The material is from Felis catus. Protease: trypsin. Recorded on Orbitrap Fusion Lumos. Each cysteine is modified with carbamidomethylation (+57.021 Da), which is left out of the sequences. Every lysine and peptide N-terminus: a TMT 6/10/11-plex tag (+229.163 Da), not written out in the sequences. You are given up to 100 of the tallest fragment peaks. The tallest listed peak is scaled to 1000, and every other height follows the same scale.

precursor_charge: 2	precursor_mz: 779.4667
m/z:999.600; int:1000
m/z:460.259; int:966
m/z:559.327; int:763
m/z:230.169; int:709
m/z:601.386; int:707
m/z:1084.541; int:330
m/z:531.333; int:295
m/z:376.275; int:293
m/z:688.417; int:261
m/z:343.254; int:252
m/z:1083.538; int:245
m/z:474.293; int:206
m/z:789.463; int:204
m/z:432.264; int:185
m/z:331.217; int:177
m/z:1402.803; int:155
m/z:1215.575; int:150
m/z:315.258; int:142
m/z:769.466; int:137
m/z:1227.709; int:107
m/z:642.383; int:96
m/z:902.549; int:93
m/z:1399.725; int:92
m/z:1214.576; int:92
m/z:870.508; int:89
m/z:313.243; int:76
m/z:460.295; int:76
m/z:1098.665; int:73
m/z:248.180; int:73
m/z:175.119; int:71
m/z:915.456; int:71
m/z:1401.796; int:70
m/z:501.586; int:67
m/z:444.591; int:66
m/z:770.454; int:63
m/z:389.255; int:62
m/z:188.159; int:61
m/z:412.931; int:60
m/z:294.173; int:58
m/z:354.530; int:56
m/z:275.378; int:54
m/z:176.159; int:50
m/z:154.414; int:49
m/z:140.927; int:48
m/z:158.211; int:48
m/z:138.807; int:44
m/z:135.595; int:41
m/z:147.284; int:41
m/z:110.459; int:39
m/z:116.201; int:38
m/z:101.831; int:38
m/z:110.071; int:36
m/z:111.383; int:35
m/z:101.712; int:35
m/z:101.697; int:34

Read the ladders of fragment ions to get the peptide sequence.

A neutral mass of 1556.919 Da follows from the precursor at m/z 779.4667 with charge 2+.

y series, read from the C-terminus, beginning at water plus a proton (19.018):
y1 376.275: +357.257 = K(+229.16)
y3 601.386: +225.111 = a mass that would fit P + Q
y4 688.417: +87.031 = S
y5 789.463: +101.046 = T
y6 902.549: +113.086 = L/I
y7 999.600: +97.051 = P
y8 1098.665: +99.065 = V
y9 1227.709: +129.044 = E
Gap between the last y ion and the whole peptide (MH+): 330.22 = T with the terminal +229.16

Stepping through the b ions from the N-terminus, beginning from a proton (1.007):
b1 331.217: +330.210 = T with the terminal +229.16
b2 460.259: +129.042 = E
b3 559.327: +99.068 = V
b5 769.466: +210.139 = a mass that would fit L/I + P
b6 870.508: +101.042 = T

From these steps alone: TEVPLTS[gap 225.111]K. L = Leu or Ile.

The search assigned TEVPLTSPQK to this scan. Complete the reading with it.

The gap of 225.111 is PQ, calculated 225.111.
Total: 1556.918 Da calculated, 1556.919 Da from the precursor.

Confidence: 99%
Ion assignments: [(230.169, "cleaved tag"), (331.217, "b1"), (376.275, "y1"), (432.264, "a2"), (460.259, "b2"), (531.333, "a3"), (559.327, "b3"), (601.386, "y3"), (688.417, "y4"), (769.466, "b5"), (770.454, "precursor-H2O++"), (789.463, "y5"), (870.508, "b6"), (902.549, "y6"), (999.600, "y7"), (1098.665, "y8"), (1227.709, "y9")]